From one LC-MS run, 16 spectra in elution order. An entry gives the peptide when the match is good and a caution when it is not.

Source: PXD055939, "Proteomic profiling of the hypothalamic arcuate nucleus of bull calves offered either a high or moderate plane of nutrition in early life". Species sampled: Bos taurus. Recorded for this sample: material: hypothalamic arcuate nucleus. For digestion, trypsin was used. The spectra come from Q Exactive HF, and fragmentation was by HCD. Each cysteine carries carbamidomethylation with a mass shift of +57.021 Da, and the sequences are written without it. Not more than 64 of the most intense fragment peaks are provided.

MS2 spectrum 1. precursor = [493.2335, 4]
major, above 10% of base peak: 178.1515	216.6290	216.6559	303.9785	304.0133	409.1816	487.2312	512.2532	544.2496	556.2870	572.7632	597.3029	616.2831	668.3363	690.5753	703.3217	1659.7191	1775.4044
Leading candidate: ASTHTVAASGGGGVNM(ox)GSHQK
Assignment confidence: fairly confident
Molecular formula: C78H128N28O30S
Calculated mass: 1968.9072 Da
Precursor error: -1.2 ppm
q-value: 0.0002
Taxon: Bos taurus
Peak annotations: 409.1816: y(7)^2+ | 487.2312: y(9)^2+ | 512.2532: y(11)-64^2+ | 544.2496: y(11)^2+ | 556.2870: y(5) | 572.7632: y(12)^2+ | 597.3029: b(6) | 616.2831: y(13)^2+ | 668.3363: b(7) | 703.3217: y(6)

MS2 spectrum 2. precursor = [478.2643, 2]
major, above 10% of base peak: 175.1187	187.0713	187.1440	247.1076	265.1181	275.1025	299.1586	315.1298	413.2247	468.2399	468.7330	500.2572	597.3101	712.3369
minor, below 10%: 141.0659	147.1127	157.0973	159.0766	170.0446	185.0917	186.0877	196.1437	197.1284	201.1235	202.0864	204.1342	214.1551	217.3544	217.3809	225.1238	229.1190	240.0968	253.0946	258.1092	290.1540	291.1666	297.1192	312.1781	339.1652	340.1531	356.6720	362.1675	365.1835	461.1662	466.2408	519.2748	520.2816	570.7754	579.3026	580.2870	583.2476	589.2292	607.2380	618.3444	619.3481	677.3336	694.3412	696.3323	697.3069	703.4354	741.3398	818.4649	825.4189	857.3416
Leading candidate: HDGTTALLK
Assignment confidence: fairly confident
Molecular formula: C41H70N12O14
Calculated mass: 954.5134 Da
Precursor error: +0.6 ppm
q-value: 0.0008
Taxon: Bos taurus
Peak annotations: 147.1127: y(1) | 253.0946: b(2) | 583.2476: b(6) | 696.3323: b(7) | 703.4354: y(7) | 818.4649: y(8)
Likely also present: EYGEQIDPSTHR [z=3] - 175.1187: y(1) | 312.1781: y(2) | 413.2247: y(3) | 500.2572: y(4) | 597.3101: y(5) | 607.2380: b(5) | 712.3369: y(6) | 825.4189: y(7)

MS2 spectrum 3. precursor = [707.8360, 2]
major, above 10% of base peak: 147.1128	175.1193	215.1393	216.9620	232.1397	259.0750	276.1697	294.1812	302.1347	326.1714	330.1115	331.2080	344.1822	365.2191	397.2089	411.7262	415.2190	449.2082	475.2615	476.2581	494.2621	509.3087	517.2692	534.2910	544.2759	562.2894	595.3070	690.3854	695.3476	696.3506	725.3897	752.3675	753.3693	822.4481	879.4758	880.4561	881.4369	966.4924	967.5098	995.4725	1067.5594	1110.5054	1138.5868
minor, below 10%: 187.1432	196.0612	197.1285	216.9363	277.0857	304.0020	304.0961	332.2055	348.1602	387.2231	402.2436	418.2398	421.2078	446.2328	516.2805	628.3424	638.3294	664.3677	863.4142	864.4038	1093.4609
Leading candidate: EM(ox)ATSGPPPEGGLR
Assignment confidence: confident
Molecular formula: C58H95N17O22S
Calculated mass: 1413.6558 Da
Precursor error: +1.1 ppm
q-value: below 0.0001
Taxon: Bos taurus
Peak annotations: 175.1193: y(1) | 259.0750: b(2)-18 | 277.0857: b(2) | 330.1115: b(3)-18 | 402.2436: y(4) | 411.7262: y(8)^2+ | 628.3424: y(6) | 725.3897: y(7) | 822.4481: y(8) | 879.4758: y(9) | 966.4924: y(10) | 1067.5594: y(11) | 1138.5868: y(12)
Likely also present: DGMDNQGGYGSVGR [z=2] - 232.1397: y(2) | 304.0961: b(3) | 331.2080: y(3) | 418.2398: y(4) | 475.2615: y(5) | 638.3294: y(6) | 695.3476: y(7) | 752.3675: y(8)

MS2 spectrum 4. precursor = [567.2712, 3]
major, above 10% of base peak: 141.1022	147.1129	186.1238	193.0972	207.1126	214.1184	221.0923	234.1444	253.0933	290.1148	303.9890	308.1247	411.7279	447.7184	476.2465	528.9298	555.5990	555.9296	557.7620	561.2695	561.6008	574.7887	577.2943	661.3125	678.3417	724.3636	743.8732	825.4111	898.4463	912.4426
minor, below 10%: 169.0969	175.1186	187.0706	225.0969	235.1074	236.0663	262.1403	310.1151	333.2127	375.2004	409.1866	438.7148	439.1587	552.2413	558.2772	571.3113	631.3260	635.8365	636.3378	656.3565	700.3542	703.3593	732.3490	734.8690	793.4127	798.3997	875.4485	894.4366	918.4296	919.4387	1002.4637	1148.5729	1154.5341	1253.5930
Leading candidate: DHGELPNDGRFTVDK
Assignment confidence: confident
Molecular formula: C72H110N22O26
Calculated mass: 1698.7962 Da
Precursor error: -2.6 ppm
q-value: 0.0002
Taxon: Bos taurus
Peak annotations: 147.1129: y(1) | 225.0969: a(2) | 253.0933: b(2) | 262.1403: y(2) | 310.1151: b(3) | 411.7279: y(7)^2+ | 439.1587: b(4) | 528.9298: y(14)^3+ | 552.2413: b(5) | 561.2695: parent-18^3+ | 561.6008: parent-17^3+ | 574.7887: y(10)^2+ | 631.3260: y(11)^2+ | 724.3636: y(13)^2+ | 1148.5729: y(10)
Likely also present: GYSFTTTAER [z=2] - 175.1186: y(1) | 221.0923: b(2) | 308.1247: b(3) | 375.2004: y(3) | 476.2465: y(4) | 577.2943: y(5) | 678.3417: y(6) | 825.4111: y(7) | 912.4426: y(8)

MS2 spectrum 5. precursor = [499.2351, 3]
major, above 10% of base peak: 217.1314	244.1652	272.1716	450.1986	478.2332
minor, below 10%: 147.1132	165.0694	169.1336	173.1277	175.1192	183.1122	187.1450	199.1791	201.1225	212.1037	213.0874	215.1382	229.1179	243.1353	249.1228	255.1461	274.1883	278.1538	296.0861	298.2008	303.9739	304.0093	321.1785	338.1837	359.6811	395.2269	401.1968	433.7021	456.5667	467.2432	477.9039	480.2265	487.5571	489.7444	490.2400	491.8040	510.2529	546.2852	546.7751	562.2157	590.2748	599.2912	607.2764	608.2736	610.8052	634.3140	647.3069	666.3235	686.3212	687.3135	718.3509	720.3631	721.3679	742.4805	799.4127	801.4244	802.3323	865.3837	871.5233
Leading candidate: M(ox)QELLM(ox)AHDFTK
Assignment confidence: fairly confident
Molecular formula: C64H102N16O21S2
Calculated mass: 1494.6847 Da
Precursor error: -0.8 ppm
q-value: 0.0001
Taxon: Bos taurus
Peak annotations: 147.1132: y(1) | 212.1037: b(2)-64 | 359.6811: y(6)^2+ | 395.2269: y(3) | 477.9039: parent-64^3+ | 489.7444: y(8)^2+ | 510.2529: y(4) | 546.2852: y(9)^2+ | 610.8052: y(10)^2+ | 647.3069: y(5) | 666.3235: y(11)-17^2+ | 718.3509: y(6) | 865.3837: y(7)

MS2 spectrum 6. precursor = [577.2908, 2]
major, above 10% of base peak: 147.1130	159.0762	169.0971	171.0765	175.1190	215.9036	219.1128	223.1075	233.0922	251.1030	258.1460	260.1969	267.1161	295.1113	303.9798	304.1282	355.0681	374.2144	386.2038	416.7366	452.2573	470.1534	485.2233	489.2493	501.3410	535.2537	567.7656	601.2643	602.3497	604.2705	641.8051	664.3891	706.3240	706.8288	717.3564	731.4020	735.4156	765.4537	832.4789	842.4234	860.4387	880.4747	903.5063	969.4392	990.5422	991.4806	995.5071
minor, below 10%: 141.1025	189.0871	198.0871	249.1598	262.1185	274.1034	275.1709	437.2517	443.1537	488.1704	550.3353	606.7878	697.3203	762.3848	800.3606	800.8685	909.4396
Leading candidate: SADDTYLQLK
Assignment confidence: fairly confident
Molecular formula: C50H80N12O19
Calculated mass: 1152.5663 Da
Precursor error: +0.7 ppm
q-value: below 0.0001
Taxon: Bos taurus
Peak annotations: 147.1130: y(1) | 159.0762: b(2) | 260.1969: y(2) | 274.1034: b(3) | 489.2493: y(8)-18^2+ | 501.3410: y(4) | 765.4537: y(6) | 880.4747: y(7) | 995.5071: y(8)
Likely also present: YSAPANLYVR [z=2] - 175.1190: y(1) | 251.1030: b(2) | 437.2517: y(3) | 550.3353: y(4) | 604.2705: b(6) | 717.3564: b(7) | 735.4156: y(6) | 903.5063: y(8) | 990.5422: y(9)

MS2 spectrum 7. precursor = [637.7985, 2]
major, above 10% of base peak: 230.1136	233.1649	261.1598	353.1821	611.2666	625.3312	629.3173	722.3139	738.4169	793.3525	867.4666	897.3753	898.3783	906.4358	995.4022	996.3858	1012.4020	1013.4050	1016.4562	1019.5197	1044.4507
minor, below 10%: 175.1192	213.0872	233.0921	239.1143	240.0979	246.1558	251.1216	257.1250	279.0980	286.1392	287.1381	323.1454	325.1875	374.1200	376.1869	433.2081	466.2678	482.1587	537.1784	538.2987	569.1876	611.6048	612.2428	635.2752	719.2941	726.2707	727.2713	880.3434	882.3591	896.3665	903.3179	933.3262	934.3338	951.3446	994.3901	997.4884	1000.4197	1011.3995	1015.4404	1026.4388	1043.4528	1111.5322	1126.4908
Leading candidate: YDEEISSLYR
Assignment confidence: fairly confident
Molecular formula: C56H83N13O21
Calculated mass: 1273.5826 Da
Precursor error: -0.2 ppm
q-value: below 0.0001
Taxon: Bos taurus
Peak annotations: 175.1192: y(1) | 279.0980: b(2) | 537.1784: b(4) | 538.2987: y(4) | 625.3312: y(5) | 719.2941: b(6)-18 | 738.4169: y(6) | 867.4666: y(7) | 1111.5322: y(9)
Likely also present: QQLLASMEEAR [z=2] - 246.1558: y(2) | 257.1250: b(2) | 722.3139: y(6) | 793.3525: y(7) | 906.4358: y(8) | 1019.5197: y(9)

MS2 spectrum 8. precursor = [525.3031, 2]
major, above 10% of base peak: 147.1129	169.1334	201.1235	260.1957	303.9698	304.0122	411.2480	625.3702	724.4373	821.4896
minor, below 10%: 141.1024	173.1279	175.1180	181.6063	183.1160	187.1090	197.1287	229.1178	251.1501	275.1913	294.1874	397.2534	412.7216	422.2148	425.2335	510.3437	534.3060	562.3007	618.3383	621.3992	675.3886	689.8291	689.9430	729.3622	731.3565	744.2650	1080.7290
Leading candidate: DIPVDLHLK
Assignment confidence: confident
Molecular formula: C48H80N12O14
Calculated mass: 1048.5917 Da
Precursor error: -0.0 ppm
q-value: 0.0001
Taxon: Bos taurus
Peak annotations: 147.1129: y(1) | 169.1334: int. PV-28 | 197.1287: int. PV | 201.1235: a(2) | 229.1178: b(2) | 251.1501: int. LH | 260.1957: y(2) | 397.2534: y(3) | 411.2480: y(7)^2+ | 425.2335: b(4) | 510.3437: y(4) | 562.3007: int. PVDLH | 625.3702: y(5) | 724.4373: y(6) | 821.4896: y(7)

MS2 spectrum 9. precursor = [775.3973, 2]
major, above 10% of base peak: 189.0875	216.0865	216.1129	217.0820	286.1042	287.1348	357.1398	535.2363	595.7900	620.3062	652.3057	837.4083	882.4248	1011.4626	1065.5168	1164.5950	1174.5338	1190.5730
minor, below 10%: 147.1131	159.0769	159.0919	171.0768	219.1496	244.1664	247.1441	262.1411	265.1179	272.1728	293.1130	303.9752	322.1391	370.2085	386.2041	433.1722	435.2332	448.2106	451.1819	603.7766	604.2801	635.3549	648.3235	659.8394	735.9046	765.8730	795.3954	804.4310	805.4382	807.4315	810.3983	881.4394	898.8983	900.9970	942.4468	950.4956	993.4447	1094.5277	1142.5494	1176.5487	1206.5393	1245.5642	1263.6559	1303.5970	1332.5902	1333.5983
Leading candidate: TGQVVDLSDTVYPR
Assignment confidence: confident
Molecular formula: C67H108N18O24
Calculated mass: 1548.7784 Da
Precursor error: +1.1 ppm
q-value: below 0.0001
Taxon: Bos taurus
Peak annotations: 159.0769: b(2) | 272.1728: y(2) | 287.1348: b(3) | 386.2041: b(4) | 435.2332: y(3) | 635.3549: y(5) | 837.4083: y(7) | 950.4956: y(8) | 1065.5168: y(9) | 1164.5950: y(10) | 1263.6559: y(11)
Likely also present: SAYEAGIQALKPPDAPGPDEAPK [z=3] - 147.1131: y(1) | 244.1664: y(2) | 322.1391: b(3) | 451.1819: b(4) | 810.3983: y(8) | 881.4394: y(9) | 1190.5730: y(12)

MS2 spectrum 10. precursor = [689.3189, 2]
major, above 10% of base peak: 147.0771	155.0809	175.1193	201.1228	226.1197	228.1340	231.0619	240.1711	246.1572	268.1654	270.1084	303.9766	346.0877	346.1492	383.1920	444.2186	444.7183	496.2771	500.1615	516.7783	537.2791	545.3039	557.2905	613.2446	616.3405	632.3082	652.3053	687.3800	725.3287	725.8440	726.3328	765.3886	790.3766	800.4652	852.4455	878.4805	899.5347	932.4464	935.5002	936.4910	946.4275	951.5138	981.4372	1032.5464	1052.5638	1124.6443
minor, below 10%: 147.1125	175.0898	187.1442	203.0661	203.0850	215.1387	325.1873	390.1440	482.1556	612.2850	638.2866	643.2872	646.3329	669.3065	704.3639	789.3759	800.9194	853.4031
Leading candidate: DDDPGILDQFSR
Assignment confidence: confident
Molecular formula: C58H88N16O23
Calculated mass: 1376.6208 Da
Precursor error: +1.8 ppm
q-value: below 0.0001
Taxon: Bos taurus
Peak annotations: 175.1193: y(1) | 203.0661: a(2) | 231.0619: b(2) | 268.1654: int. PGI | 270.1084: int. DPG | 346.0877: b(3) | 383.1920: int. DPGI | 482.1556: b(5)-18 | 496.2771: int. PGILD | 500.1615: b(5) | 516.7783: y(9)^2+ | 537.2791: y(4) | 613.2446: b(6) | 652.3053: y(5) | 726.3328: b(7) | 765.3886: y(6) | 878.4805: y(7) | 935.5002: y(8) | 1032.5464: y(9)

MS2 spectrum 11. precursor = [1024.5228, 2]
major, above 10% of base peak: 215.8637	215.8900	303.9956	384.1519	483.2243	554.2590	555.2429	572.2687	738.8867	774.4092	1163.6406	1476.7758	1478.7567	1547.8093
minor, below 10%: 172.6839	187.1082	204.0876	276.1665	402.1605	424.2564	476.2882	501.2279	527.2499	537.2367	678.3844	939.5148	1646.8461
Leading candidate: GNTEVAPSEPQLFTTTVTR
Assignment confidence: fairly confident
Molecular formula: C88H142N24O32
Calculated mass: 2047.0222 Da
Precursor error: +4.3 ppm
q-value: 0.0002
Taxon: Bos taurus
Peak annotations: 276.1665: y(2) | 384.1519: b(4)-18 | 402.1605: b(4) | 476.2882: y(4) | 483.2243: b(5)-18 | 501.2279: b(5) | 554.2590: b(6)-18 | 555.2429: b(6)-17 | 572.2687: b(6) | 678.3844: y(6) | 738.8867: y(13)^2+ | 774.4092: y(14)^2+ | 1163.6406: y(10) | 1476.7758: y(13) | 1547.8093: y(14) | 1646.8461: y(15)

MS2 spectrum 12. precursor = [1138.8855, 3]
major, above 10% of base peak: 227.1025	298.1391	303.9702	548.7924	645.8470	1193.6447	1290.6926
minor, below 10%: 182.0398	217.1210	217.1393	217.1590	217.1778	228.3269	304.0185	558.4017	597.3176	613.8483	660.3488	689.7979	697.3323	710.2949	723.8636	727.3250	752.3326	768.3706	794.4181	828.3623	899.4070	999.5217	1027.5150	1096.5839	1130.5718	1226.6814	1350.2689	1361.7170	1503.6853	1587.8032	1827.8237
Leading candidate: SAENPEVTAQQEVDTDLPEAPPPPLEPAVM(ox)AR
Assignment confidence: fairly confident
Molecular formula: C146H232N38O54S
Calculated mass: 3413.6297 Da
Precursor error: +1.5 ppm
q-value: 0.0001
Taxon: Bos taurus
Peak annotations: 227.1025: int. PE | 298.1391: int. PEA | 548.7924: y(10)^2+ | 597.3176: y(11)^2+ | 613.8483: y(12)-64^2+ | 645.8470: y(12)^2+ | 660.3488: y(6) | 710.2949: b(7)-17 | 727.3250: b(7) | 794.4181: y(15)^2+ | 828.3623: b(8) | 899.4070: b(9) | 999.5217: y(9) | 1096.5839: y(10) | 1130.5718: y(21)^2+ | 1193.6447: y(11) | 1226.6814: y(12)-64 | 1290.6926: y(12) | 1361.7170: y(13) | 1587.8032: y(15) | 1827.8237: b(17)

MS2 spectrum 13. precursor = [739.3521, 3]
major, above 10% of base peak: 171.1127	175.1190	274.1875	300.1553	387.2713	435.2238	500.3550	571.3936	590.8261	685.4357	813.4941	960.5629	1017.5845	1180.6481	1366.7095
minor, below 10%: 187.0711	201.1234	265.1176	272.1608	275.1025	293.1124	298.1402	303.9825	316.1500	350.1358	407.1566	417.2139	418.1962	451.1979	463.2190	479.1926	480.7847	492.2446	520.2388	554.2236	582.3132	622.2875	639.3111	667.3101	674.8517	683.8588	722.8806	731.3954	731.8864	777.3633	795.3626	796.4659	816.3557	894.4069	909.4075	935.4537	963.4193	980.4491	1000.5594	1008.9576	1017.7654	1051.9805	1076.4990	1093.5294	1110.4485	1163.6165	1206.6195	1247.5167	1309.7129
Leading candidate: ISDLGVAEALHPFAEDDTCR
Assignment confidence: fairly confident
Molecular formula: C94H146N26O34S
Calculated mass: 2215.0215 Da
Precursor error: +5.8 ppm
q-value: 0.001
Taxon: Bos taurus
Peak annotations: 175.1190: y(1) | 201.1234: b(2) | 298.1402: b(3)-18 | 316.1500: b(3) | 816.3557: y(14)^2+ | 894.4069: y(16)^2+ | 1051.9805: y(19)^2+ | 1110.4485: y(9) | 1247.5167: y(10)

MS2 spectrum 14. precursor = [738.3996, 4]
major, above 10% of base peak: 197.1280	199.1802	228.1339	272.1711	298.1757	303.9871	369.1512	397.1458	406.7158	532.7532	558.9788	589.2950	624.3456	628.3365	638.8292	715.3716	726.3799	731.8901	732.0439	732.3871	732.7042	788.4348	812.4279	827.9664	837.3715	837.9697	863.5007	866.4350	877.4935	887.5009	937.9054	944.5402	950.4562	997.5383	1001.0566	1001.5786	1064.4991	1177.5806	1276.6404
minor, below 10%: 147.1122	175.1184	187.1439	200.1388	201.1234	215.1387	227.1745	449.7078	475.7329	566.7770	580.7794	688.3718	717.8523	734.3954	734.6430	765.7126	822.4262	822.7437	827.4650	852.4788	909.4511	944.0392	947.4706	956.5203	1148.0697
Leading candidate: DSGHPETLINLVVLSQHLGKPPEVTNR
Assignment confidence: confident
Molecular formula: C129H212N38O41
Calculated mass: 2949.5672 Da
Precursor error: +0.7 ppm
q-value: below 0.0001
Peak annotations: 175.1184: y(1) | 187.1439: int. TL-28 | 197.1280: int. TL-18 | 199.1802: int. LI-28 | 200.1388: int. IN-28 | 201.1234: int. LS | 215.1387: int. TL | 227.1745: int. LI | 228.1339: int. IN | 369.1512: a(4) | 397.1458: b(4) | 406.7158: y(7)^2+ | 475.7329: b(9)^2+ | 532.7532: b(10)^2+ | 558.9788: y(15)^3+ | 580.7794: b(11)-17^2+ | 589.2950: b(11)^2+ | 624.3456: y(11)^2+ | 638.8292: b(12)^2+ | 715.3716: y(6) | 731.8901: y(13)^2+ | 732.3871: y(13)^2+ 13C | 812.4279: y(7) | 837.3715: b(8) | 837.9697: y(15)^2+ | 887.5009: y(16)^2+ | 944.0392: y(17)^2+ | 944.5402: y(17)^2+ 13C | 950.4562: b(9) | 997.5383: y(9) | 1001.0566: y(18)^2+ | 1064.4991: b(10) | 1177.5806: b(11) | 1276.6404: b(12)

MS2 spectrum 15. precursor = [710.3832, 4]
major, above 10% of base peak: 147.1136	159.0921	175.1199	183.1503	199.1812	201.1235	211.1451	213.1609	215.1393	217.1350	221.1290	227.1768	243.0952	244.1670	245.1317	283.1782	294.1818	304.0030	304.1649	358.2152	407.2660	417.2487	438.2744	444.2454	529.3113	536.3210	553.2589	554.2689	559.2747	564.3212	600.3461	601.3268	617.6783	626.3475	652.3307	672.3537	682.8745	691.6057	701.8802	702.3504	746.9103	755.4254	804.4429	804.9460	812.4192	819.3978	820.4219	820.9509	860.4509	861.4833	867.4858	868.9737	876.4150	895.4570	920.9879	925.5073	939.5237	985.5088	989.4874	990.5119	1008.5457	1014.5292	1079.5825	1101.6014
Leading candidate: LPFPIIDDKNRDLAIQLGM(ox)LDPAEK
Assignment confidence: fairly confident
Molecular formula: C127H208N32O39S
Calculated mass: 2837.4997 Da
Precursor error: +1.4 ppm
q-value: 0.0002
Peak annotations: 147.1136: y(1) | 183.1503: a(2) | 211.1451: b(2) | 358.2152: b(3) | 444.2454: y(4) | 559.2747: y(5) | 672.3537: y(6) | 804.9460: b(14)^2+ | 812.4192: y(8)-64 | 819.3978: y(7) | 861.4833: b(15)^2+ | 876.4150: y(8) | 925.5073: b(16)^2+ | 989.4874: y(9)

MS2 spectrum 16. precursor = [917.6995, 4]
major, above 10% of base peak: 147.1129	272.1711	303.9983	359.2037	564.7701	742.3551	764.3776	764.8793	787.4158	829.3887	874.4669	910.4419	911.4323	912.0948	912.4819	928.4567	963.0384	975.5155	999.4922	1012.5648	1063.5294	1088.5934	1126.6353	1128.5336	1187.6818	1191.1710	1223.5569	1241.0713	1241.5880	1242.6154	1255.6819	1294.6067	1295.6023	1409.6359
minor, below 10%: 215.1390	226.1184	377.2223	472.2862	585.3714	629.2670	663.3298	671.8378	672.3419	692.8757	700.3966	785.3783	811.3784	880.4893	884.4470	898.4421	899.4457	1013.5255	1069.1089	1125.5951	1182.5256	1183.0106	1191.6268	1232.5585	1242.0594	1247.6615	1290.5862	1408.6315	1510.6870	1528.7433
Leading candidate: IHTQEEALEVM(ox)DMLHSMGPDTVVITSSDLLSPR
Assignment confidence: doubtful
Lower-ranked matches: IHTQEEALEVMDMLHSM(ox)GPDTVVITSSDLLSPR [doubtful]; IHTQEEALEVMDM(ox)LHSMGPDTVVITSSDLLSPR [doubtful]
Positional isomers that this scan does not fully resolve.
Taxon: Bos taurus
Peak annotations (first sequence): 272.1711: y(2) | 359.2037: y(3) | 472.2862: y(4) | 585.3714: y(5) | 700.3966: y(6) | 787.4158: y(7) | 874.4669: y(8) | 898.4421: b(24)^3+ | 975.5155: y(9) | 1063.5294: y(29)^3+ | 1088.5934: y(10) | 1182.5256: b(21)-18^2+ | 1183.0106: b(21)-17^2+ | 1187.6818: y(11) | 1232.5585: b(22)-17^2+ | 1241.0713: b(22)^2+ | 1290.5862: b(23)^2+
Likely also present: AYHEQLSVAEITNACFEPANQMVK [z=3] - 147.1129: y(1) | 377.2223: y(3) | 629.2670: b(5) | 742.3551: b(6) | 829.3887: b(7) | 928.4567: b(8) | 999.4922: b(9) | 1128.5336: b(10) | 1223.5569: y(10) | 1408.6315: y(12)